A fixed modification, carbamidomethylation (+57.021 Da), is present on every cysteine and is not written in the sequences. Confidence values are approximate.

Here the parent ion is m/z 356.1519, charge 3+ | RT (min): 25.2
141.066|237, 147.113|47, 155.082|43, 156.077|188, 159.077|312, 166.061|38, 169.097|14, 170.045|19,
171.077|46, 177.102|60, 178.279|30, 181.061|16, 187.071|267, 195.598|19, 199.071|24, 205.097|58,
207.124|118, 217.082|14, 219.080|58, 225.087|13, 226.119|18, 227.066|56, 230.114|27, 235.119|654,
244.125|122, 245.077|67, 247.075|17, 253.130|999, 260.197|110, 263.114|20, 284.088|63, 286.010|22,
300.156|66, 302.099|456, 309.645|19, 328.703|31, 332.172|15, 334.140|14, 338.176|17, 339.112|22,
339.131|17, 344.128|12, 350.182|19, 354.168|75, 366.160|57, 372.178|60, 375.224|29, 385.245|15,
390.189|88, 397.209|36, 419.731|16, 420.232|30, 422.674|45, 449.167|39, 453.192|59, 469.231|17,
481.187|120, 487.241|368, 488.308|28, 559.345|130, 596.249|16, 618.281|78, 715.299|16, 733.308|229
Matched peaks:
y1 +H	156.077
y2 +P	253.130
y3 +H	390.189
y3²⁺	195.598
y4 +P	487.241
y4²⁺	244.125
y5 +M	618.281
y5²⁺	309.645
y6 +D	733.308
b2 +FG	205.097
b3 +E	334.140
b4 +D	449.167
y2-H2O	235.119
y3-H2O	372.178
y4-H2O	469.231
y6-H2O	715.299
y7-H2O²⁺	422.674
a2	177.102
int. GED-H2O	284.088
int. GED	302.099
int. PHP	332.172
int. DMP	344.128
int. MPH	366.160
int. DMPH	481.187
Leading candidate: FGEDMPHPH
Confidence: near certain, 99%
PTMs: none
Chemical formula: C47H63N13O14S
Mass error: +0.1 ppm
Matched intensity: 63%
Bond coverage: 7 of 8
Source protein: Protein deacetylase HDAC6 (HDAC6, Q9UBN7)
Organism: Homo sapiens
Observed mass: 1065.434 Da
Order taken from the database: F1-G2

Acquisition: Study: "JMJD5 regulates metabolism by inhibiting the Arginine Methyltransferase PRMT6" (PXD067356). The study covers Homo sapiens and Mus musculus. The sample: genotype: JMJD5 catalytically dead mutant. The proteins had been digested by trypsin. Fragmentation: HCD; instrument: Orbitrap Fusion Lumos.